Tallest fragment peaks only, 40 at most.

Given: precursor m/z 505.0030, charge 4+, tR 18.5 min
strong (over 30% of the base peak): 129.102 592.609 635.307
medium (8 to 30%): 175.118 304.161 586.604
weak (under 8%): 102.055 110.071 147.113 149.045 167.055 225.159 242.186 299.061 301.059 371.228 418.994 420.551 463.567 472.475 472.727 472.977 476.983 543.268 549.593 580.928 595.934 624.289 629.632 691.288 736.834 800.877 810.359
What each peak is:
ion	m/z
y(1)+	175.12
y(2)+	304.16
y(5)+	691.29
y(9)+++	420.55
y(10)+++	463.57
y(12)+++	549.59
y(13)+++	592.61
y(14)+++	635.31
b(2)+	242.19
b(3)+	371.23
y(8)-H2O++	543.27
b(2)-NH3+	225.16
immonium E	102.06
Likeliest peptide: LKEEEERQKREEEER (0.99)
Mods: none; Calculated monoisotopic mass: 2015.9872 Da; Precursor error: -2.1 ppm; Share of listed intensity explained: 49%; Precursor neutral mass: 2015.983 Da

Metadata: The sample material stems from Homo sapiens. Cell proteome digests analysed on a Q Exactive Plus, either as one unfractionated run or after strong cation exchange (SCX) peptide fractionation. Conditions of this sample: method: strong cation exchange fractionation; extract: strong cation exchange peptide fraction; fraction: SCX fraction X. Proteins were proteolysed with trypsin. Note that fragmentation was by HCD.